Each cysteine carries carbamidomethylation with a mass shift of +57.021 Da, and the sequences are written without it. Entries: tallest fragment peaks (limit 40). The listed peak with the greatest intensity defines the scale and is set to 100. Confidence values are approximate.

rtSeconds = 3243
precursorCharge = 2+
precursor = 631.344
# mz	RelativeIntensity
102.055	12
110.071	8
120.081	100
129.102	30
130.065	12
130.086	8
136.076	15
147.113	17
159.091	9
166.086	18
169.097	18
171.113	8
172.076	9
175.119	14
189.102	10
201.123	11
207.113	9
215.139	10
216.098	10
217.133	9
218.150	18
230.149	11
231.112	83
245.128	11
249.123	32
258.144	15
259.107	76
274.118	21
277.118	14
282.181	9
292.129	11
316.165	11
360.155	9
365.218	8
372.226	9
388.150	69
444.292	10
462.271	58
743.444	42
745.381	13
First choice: [Acetyl]-SFELPALPFAK (near certain, 99%)
PTMs: acetylation on the N-terminus; Molecular formula: C62H92N12O16; Intensity explained: 65%; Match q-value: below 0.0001; Protein: Superoxide dismutase (sodB, B6ENP9); Species: Aliivibrio salmonicida; Precursor neutral mass: 1260.673 Da; Order not fixed by the main ion series: S1-F2, E3-L4, P5-L7
Annotation:
| m/z | ion |
|---|---|
| 102.055 | a1 |
| 120.081 | immonium F |
| 129.102 | y1-18 |
| 130.086 | y1-17 |
| 147.113 | y1 |
| 169.097 | int PA |
| 201.123 | y2-17 |
| 217.133 | int PF-28 |
| 218.150 | y2 |
| 245.128 | int PF |
| 249.123 | a2 |
| 259.107 | b2-18 |
| 277.118 | b2 |
| 282.181 | int LPA |
| 316.165 | int PFA |
| 365.218 | y3 |
| 372.226 | y7^2 |
| 388.150 | b3-18 |
| 462.271 | y4 |
| 743.444 | y7 |

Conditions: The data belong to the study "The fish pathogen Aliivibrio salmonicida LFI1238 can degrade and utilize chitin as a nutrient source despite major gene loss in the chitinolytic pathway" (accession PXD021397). The sample was sourced from Aliivibrio salmonicida LFI1238. Experimental condition: strain: LFI1238; medium: minimal medium with 1% beta-chitin as sole carbon source; time: mid-exponential phase. enzyme=trypsin. Measured on Q Exactive (HCD).